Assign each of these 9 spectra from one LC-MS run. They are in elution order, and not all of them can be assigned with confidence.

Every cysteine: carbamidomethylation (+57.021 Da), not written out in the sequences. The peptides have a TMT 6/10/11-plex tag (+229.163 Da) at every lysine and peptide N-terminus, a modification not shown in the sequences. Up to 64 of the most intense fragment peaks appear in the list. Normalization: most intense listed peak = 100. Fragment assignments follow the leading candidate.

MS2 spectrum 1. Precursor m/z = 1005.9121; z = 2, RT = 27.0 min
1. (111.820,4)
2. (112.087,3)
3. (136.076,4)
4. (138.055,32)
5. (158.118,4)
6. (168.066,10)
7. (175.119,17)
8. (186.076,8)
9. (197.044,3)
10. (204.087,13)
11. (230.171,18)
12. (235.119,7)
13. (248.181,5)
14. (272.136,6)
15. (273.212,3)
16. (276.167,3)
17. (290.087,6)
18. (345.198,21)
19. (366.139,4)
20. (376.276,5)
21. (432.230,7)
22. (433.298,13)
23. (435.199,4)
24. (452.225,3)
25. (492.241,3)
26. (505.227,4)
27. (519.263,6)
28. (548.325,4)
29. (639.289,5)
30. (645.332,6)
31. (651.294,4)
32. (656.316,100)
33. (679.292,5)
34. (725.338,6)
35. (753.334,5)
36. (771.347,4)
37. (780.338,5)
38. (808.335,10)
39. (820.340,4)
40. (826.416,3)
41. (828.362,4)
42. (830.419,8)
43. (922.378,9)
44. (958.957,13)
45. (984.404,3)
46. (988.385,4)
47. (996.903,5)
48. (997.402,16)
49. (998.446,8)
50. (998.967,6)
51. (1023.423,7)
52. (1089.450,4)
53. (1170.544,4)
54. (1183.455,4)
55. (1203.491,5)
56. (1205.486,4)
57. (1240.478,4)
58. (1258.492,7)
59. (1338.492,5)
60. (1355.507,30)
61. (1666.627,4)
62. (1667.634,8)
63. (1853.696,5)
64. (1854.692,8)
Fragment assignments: 175.119: y1 +R | 452.225: y3 +YN | 656.316: y5 +GF | 771.347: y6 +N[Deamidated] | 828.362: y7 +G | 988.385: y8 +C | 1089.450: y9 +T | 1203.491: y10 +N | 1666.627: y14 | 345.198: b1 +D | 432.230: b2 +S | 519.263: b3 +S | 679.292: b4 +C | 808.335: b5 +E | 922.378: b6 +N | 1023.423: b7 +T | 1183.455: b8 +C | 1240.478: b9 +G | 1355.507: b10 +N[Deamidated] | 272.136: y2-NH3 | 435.199: y3-NH3 | 639.289: y5-NH3 | 1338.492: b10-NH3 | 651.294: a4 | 780.338: a5 | 996.903: p-H2O^2 | 997.402: p-NH3^2 | 112.087: Imm-R-NH3 | 136.076: Imm-Y | 230.171: cleaved tag | 1667.634: y14 isotope
Likeliest peptide: DSSCENTCGN[Deamidated]GFYNR
Probability: 99%
Backbone bonds with an ion: 12 of 14

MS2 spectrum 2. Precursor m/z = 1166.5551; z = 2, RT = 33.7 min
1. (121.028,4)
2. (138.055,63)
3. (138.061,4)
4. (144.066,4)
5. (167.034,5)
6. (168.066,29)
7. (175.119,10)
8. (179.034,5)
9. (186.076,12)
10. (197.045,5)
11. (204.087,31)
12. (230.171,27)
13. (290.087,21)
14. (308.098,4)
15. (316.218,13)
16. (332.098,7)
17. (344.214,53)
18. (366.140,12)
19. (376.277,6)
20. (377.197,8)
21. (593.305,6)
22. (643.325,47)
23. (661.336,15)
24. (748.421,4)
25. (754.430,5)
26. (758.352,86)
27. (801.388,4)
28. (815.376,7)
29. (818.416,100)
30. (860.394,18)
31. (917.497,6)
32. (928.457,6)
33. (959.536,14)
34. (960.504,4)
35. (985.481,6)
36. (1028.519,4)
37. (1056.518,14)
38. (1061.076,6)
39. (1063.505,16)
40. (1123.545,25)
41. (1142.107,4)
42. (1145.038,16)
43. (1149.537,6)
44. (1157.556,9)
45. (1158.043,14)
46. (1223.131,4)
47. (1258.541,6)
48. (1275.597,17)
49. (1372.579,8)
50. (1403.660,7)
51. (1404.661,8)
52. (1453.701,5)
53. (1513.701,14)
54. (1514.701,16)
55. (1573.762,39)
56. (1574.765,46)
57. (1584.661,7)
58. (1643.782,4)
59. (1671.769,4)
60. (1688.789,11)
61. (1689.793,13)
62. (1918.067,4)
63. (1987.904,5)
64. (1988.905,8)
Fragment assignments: 175.119: y1 +R | 593.305: y5 | 818.416: y8 +GPA | 1275.597: y13 | 1403.660: y15 +GA | 1573.762: y17 +GI | 1688.789: y18 +N[Deamidated] | 1987.904: y21 +PSD | 344.214: b1 +N | 643.325: b4 +PSD | 758.352: b5 +N[Deamidated] | 815.376: b6 +G | 928.457: b7 +I | 985.481: b8 +G | 1056.518: b9 +A | 1513.701: b14 | 801.388: y8-NH3 | 1671.769: y18-NH3 | 316.218: a1 | 1028.519: a9 | 230.171: cleaved tag | 1404.661: y15 isotope | 1514.701: b14 isotope | 1574.765: y17 isotope | 1689.793: y18 isotope | 1988.905: y21 isotope
Likeliest peptide: NPSDN[Deamidated]GIGAPTSGDGPAGPYTR as its M+1 isotope
Probability: 75%

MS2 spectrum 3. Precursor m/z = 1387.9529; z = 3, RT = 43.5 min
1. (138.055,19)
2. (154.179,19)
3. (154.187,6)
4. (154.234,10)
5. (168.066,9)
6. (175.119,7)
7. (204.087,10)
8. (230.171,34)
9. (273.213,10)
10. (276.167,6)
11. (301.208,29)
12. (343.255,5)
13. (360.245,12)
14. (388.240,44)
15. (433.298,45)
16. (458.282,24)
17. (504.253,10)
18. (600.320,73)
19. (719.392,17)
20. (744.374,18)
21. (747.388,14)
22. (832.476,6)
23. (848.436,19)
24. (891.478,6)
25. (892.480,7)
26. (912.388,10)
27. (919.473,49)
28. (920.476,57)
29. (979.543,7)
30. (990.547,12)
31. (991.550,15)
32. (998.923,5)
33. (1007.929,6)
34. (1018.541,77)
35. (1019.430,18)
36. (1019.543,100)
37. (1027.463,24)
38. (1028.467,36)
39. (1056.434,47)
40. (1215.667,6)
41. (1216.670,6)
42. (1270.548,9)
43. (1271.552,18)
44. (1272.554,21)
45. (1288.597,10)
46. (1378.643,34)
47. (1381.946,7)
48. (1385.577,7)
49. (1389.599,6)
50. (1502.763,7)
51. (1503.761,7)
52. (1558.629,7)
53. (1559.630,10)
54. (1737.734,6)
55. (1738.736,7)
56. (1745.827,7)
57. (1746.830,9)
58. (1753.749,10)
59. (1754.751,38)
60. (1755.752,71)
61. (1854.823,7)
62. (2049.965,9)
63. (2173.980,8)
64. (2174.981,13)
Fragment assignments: 433.298: y2 +GK | 719.392: y5 +GND | 832.476: y6 +L | 979.543: y7 +F | 600.320: y9^2 +GY | 2049.965: y17 | 343.255: b1 +L | 458.282: b2 +D | 744.374: b5 +NGD | 1019.430: b7 +CD | 998.923: b14^2 | 1056.434: b15^2 +N[Deamidated] | 1381.946: p-NH3^3 | 230.171: cleaved tag
Likeliest peptide: LDNGDCDQFCREEQN[Deamidated]SVVCSCASGYFLGNDGK as its M+1 isotope
Probability: 50%
Other candidates: LDNGDCDQFCREEQNSVVCSCASGYFLGNDGK as its M+2 isotope, 40%
The extra dalton could be deamidation or an isotope peak.

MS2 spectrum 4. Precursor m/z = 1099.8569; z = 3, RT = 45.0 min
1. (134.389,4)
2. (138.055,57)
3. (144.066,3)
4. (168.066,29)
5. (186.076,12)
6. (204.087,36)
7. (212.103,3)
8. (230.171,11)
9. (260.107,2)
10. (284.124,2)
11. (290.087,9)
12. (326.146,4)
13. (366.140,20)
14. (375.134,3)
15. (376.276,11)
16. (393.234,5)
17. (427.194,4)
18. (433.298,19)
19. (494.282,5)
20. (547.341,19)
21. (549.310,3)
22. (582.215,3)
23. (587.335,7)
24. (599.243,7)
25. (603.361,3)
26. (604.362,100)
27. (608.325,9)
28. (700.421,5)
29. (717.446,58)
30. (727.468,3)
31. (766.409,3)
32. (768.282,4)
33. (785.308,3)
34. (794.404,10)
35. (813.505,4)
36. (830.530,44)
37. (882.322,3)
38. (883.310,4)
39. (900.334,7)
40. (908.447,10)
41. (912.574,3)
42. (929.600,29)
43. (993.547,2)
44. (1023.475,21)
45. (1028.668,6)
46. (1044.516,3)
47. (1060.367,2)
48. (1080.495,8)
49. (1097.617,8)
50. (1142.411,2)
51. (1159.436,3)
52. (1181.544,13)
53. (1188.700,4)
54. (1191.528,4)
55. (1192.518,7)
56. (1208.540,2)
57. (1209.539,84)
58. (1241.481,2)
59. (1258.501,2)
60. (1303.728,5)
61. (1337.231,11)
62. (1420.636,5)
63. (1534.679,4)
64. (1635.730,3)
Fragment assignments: 376.276: y1 +K | 433.298: y2 +G | 547.341: y3 +N | 604.362: y4 +G | 717.446: y5 +L | 830.530: y6 +I | 929.600: y7 +V | 1028.668: y8 +V | 1188.700: y9 +C | 1303.728: y10 +D | 1044.516: y18^2 | 393.234: b1 +Y | 494.282: b2 +T | 608.325: b3 +N | 794.404: b4 +W | 908.447: b5 +N | 1023.475: b6 +D | 1080.495: b7 +G | 1209.539: b8 +E | 1420.636: b10 +PN | 1534.679: b11 +N | 1635.730: b12 +T | 587.335: y4-NH3 | 700.421: y5-NH3 | 813.505: y6-NH3 | 912.574: y7-NH3 | 1191.528: b8-H2O | 1192.518: b8-NH3 | 766.409: a4 | 1181.544: a8 | 212.103: PN internal | 260.107: CV internal | 284.124: GEP internal | 326.146: PNN internal | 375.134: DCV internal | 427.194: PNNT internal | 599.243: PNNTGD internal | 230.171: cleaved tag
Likeliest peptide: YTNWNDGEPNNTGDGEDCVVILGNGK as its M+1 isotope
Probability: 99%
Backbone bonds with an ion: 21 of 25

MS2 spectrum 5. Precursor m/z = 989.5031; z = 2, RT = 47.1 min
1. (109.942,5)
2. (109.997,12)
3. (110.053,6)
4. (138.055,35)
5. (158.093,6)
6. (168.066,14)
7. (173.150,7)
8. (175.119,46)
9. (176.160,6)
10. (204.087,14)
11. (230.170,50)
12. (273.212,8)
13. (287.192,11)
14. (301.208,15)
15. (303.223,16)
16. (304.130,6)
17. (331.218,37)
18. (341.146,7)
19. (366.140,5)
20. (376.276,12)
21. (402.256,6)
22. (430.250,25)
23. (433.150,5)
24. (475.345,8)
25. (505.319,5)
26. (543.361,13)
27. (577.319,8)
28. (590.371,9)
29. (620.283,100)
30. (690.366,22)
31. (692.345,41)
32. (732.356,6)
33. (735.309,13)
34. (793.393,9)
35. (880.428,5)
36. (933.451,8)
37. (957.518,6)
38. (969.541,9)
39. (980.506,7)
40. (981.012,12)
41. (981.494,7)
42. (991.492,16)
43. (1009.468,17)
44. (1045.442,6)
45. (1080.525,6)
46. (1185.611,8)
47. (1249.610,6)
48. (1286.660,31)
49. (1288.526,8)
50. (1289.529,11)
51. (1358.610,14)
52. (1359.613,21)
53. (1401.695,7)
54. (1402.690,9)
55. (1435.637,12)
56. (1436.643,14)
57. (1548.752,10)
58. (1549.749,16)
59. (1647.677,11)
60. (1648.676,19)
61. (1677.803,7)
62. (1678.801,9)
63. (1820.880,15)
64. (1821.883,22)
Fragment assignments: 175.119: y1 +R | 543.361: y5 | 969.541: y9 | 1185.611: y11 +SE | 1286.660: y12 +T | 1401.695: y13 +D | 1677.803: y15 +EF | 301.208: b1 +A | 430.250: b2 +E | 577.319: b3 +F | 692.345: b4 +D | 793.393: b5 +T | 880.428: b6 +S | 1009.468: b7 +E | 1435.637: b11 | 158.093: y1-NH3 | 273.212: a1 | 402.256: a2 | 980.506: p-H2O^2 | 230.170: cleaved tag | 981.012: p-H2O^2 isotope | 1402.690: y13 isotope | 1436.643: b11 isotope | 1678.801: y15 isotope
Likeliest peptide: AEFDTSEID[Dehydrated]SEIAALR
Probability: 60%
Other candidates: AEFDTSEIDSE[Dehydrated]IAALR, 20%; AEFDTSEIDS[Dehydrated]EIAALR, 5%
Positional isomers that this scan does not fully resolve.

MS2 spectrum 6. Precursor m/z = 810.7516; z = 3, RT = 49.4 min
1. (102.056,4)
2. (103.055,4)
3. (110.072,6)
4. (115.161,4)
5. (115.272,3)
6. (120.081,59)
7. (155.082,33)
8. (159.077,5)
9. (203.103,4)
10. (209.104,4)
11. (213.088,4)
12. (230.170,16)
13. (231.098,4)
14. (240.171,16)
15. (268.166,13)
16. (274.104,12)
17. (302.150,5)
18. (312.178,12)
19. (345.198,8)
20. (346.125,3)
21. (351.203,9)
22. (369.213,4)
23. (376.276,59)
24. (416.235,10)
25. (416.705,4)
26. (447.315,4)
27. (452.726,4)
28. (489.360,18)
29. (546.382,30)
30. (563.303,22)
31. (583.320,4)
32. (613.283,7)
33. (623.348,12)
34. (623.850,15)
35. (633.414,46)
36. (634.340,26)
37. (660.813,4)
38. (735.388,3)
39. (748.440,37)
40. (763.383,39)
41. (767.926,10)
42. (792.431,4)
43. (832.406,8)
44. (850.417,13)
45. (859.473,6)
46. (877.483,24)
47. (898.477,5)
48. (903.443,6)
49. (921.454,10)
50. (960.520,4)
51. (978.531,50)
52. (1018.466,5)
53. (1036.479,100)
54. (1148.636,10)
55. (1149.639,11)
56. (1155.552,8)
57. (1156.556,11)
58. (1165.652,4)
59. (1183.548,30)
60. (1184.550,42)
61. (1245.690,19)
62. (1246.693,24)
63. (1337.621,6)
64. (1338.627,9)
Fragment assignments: 376.276: y1 +K | 489.360: y2 +L | 546.382: y3 +G | 633.414: y4 +S | 748.440: y5 +D | 877.483: y6 +E | 978.531: y7 +T | 1148.636: y9 +GI | 1245.690: y10 +P | 623.348: y10^2 | 345.198: b1 +D | 416.235: b2 +A | 563.303: b3 +F | 634.340: b4 +A | 763.383: b5 +E | 850.417: b6 +S | 921.454: b7 +A | 1036.479: b8 +D | 1183.548: b9 +F | 1337.621: b11 +PG | 859.473: y6-H2O | 960.520: y7-H2O | 832.406: b6-H2O | 903.443: b7-H2O | 1018.466: b8-H2O | 735.388: a5 | 1155.552: a9 | 155.082: PG internal | 159.077: SA internal | 203.103: TE-CO internal | 213.088: TE-H2O internal | 231.098: TE internal | 268.166: PGI internal | 274.104: SAD internal | 302.150: FPG internal | 346.125: TED internal | 369.213: PGIT internal | 613.283: PGITED internal | 102.056: Imm-E | 120.081: Imm-F | 230.170: cleaved tag | 623.850: y10^2 isotope | 1149.639: y9 isotope | 1156.556: a9 isotope | 1184.550: b9 isotope | 1246.693: y10 isotope | 1338.627: b11 isotope
Likeliest peptide: DAFAESADFPGITEDSGLK as its M+2 isotope
Probability: 99%
Backbone bonds with an ion: 18 of 18

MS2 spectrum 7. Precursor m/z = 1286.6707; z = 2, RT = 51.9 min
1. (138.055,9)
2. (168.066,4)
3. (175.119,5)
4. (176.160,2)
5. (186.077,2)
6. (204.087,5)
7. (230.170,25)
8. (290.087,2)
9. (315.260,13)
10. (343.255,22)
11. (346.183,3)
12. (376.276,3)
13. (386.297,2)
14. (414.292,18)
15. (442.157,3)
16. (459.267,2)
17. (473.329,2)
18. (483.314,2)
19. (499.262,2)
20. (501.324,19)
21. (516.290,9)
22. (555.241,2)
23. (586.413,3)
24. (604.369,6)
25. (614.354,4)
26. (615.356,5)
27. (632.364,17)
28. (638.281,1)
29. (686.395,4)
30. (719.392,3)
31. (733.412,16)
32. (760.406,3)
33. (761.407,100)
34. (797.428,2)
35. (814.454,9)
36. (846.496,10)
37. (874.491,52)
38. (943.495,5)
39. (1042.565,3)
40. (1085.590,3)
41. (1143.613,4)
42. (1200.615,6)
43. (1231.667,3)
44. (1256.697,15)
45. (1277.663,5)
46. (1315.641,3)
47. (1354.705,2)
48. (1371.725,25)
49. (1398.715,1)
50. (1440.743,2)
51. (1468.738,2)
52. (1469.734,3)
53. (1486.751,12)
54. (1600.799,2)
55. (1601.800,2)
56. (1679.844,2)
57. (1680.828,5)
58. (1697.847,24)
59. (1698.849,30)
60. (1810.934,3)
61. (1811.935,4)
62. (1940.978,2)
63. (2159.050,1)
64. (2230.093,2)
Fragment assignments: 175.119: y1 +R | 346.183: y3 +GN | 459.267: y4 +L | 516.290: y5 +G | 615.356: y6 +V | 686.395: y7 +A | 814.454: y8 +Q | 943.495: y9 +E | 1042.565: y10 +V | 1143.613: y11 +T | 1256.697: y12 +I | 1371.725: y13 +D | 1486.751: y14 +D | 1600.799: y15 +N | 1697.847: y16 +P | 1810.934: y17 +I | 343.255: b1 +I | 414.292: b2 +A | 501.324: b3 +S | 632.364: b4 +M | 761.407: b5 +E | 874.491: b6 +I | 1085.590: b8 +PN | 1200.615: b9 +D | 1315.641: b10 +D | 499.262: y5-NH3 | 797.428: y8-NH3 | 1354.705: y13-NH3 | 1468.738: y14-H2O | 1469.734: y14-NH3 | 1679.844: y16-H2O | 1680.828: y16-NH3 | 483.314: b3-H2O | 614.354: b4-H2O | 315.260: a1 | 386.297: a2 | 473.329: a3 | 604.369: a4 | 733.412: a5 | 846.496: a6 | 1277.663: p-NH3^2 | 442.157: PNDD internal | 555.241: PNDDI internal | 230.170: cleaved tag | 1601.800: y15 isotope | 1698.849: y16 isotope | 1811.935: y17 isotope
Likeliest peptide: IASMEIPNDDITVEQAVGLGNR as its M+1 isotope
Probability: 99%
Backbone bonds with an ion: 20 of 21

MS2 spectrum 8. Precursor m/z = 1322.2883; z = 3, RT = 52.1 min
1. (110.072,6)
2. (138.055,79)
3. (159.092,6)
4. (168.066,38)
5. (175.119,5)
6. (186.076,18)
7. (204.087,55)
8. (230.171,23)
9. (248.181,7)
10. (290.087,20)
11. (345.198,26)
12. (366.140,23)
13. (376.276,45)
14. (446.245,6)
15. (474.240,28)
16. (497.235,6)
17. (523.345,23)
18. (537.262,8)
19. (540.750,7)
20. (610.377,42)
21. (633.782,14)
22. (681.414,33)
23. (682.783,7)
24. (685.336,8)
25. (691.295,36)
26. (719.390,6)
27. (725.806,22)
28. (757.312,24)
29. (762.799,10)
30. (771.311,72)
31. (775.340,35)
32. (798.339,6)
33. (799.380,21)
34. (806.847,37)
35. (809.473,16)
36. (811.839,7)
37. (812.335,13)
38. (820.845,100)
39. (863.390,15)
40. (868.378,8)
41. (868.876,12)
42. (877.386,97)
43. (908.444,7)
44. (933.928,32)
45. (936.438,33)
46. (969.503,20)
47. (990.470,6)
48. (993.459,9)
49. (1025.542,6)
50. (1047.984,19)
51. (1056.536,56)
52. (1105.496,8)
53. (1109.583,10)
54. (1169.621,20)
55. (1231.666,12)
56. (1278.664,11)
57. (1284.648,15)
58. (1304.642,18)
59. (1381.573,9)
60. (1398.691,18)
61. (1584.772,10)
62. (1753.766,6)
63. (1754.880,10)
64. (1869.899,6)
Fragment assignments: 376.276: y1 +K | 523.345: y2 +F | 610.377: y3 +S | 681.414: y4 +A | 809.473: y5 +Q | 969.503: y6 +C | 1056.536: y7 +S | 1169.621: y8 +I | 1284.648: y9 +D | 1398.691: y10 +N | 1584.772: y11 +W | 1754.880: y13 +GL | 1869.899: y14 +N[Deamidated] | 345.198: b1 +D | 474.240: b2 +E | 685.336: b4 +PN | 799.380: b5 +N | 936.438: b6 +H | 993.459: b7 +G | 497.235: b7^2 | 540.750: b8^2 +S | 633.782: b10^2 +GE | 1381.573: b11 +D | 691.295: b11^2 | 771.311: b12^2 +C | 820.845: b13^2 +V | 1753.766: b14 +I | 877.386: b14^2 | 933.928: b15^2 +I | 990.470: b16^2 +L | 1047.984: b17^2 +D | 1105.496: b18^2 +N[Deamidated] | 682.783: b11-NH3^2 | 762.799: b12-NH3^2 | 811.839: b13-H2O^2 | 812.335: b13-NH3^2 | 868.378: b14-H2O^2 | 868.876: b14-NH3^2 | 446.245: a2 | 908.444: a6 | 110.072: Imm-H | 159.092: Imm-W | 230.171: cleaved tag
Likeliest peptide: DEPNNHGSGEDCVIILDN[Deamidated]GLWNDISCQASFK as its M+1 isotope
Probability: 90%
Backbone bonds with an ion: 27 of 30

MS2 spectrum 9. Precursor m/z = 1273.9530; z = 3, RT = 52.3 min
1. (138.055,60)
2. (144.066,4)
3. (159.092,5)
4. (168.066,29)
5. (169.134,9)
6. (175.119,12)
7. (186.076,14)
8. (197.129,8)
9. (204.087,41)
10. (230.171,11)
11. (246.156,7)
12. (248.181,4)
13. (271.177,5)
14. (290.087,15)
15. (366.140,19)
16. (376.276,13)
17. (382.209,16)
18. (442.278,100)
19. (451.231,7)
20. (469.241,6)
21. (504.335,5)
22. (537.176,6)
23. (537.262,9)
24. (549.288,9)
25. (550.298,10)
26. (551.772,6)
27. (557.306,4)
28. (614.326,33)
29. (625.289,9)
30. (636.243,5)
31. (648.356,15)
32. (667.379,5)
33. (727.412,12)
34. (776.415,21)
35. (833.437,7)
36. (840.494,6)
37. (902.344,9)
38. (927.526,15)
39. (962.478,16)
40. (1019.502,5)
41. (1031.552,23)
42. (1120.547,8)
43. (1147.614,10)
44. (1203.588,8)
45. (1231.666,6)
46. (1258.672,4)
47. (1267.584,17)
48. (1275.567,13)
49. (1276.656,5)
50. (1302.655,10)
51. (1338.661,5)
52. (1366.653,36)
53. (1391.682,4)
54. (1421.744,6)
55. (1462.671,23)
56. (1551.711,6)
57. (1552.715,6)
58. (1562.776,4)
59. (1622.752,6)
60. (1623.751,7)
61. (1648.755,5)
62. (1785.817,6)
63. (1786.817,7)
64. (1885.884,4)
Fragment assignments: 175.119: y1 +R | 246.156: y2 +A | 442.278: y4 +PV | 557.306: y5 +D | 614.326: y6 +G | 727.412: y7 +I | 840.494: y8 +L | 927.526: y9 +S | 1147.614: y11 +GY | 1276.656: y12 +E | 1391.682: y13 +D | 1551.711: y14 +C | 1622.752: y15 +A | 1785.817: y16 +Y | 549.288: b3 +DGF | 648.356: b4 +V | 776.415: b5 +Q | 833.437: b6 +G | 962.478: b7 +E | 1019.502: b8 +G | 1120.547: b9 +T | 1267.584: b10 +M[Oxidation] | 1366.653: b11 +V | 1562.776: b13 +PV | 1203.588: b10-CH4SO | 1302.655: b11-CH4SO | 1338.661: a11 | 169.134: VP-CO internal | 197.129: VP internal | 382.209: PVGQ internal | 469.241: PVGQS internal | 230.171: cleaved tag | 1552.715: y14 isotope | 1623.751: y15 isotope | 1786.817: y16 isotope
Likeliest peptide: DGFVQGEGTM[Oxidation]VPVGQSVVYACDEGYSLIGDPVAR as its M+2 isotope
Probability: 98%
Backbone bonds with an ion: 24 of 33

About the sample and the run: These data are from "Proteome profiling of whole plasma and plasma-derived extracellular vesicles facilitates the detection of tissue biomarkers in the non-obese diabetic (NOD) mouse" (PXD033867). Organism(s): Mus musculus. Plasma from pre-diabetic NOD mice (a type 1 diabetes model) was profiled as whole depleted plasma and as plasma-derived extracellular vesicle fractions. The aim was to test whether parallel analysis increases proteome depth and helps find tissue-enriched proteins. Conditions of this sample: strain: NOD; fraction: HiRIEF fraction 02. Proteolytic enzyme: trypsin. Instrument: Q Exactive HF, HCD.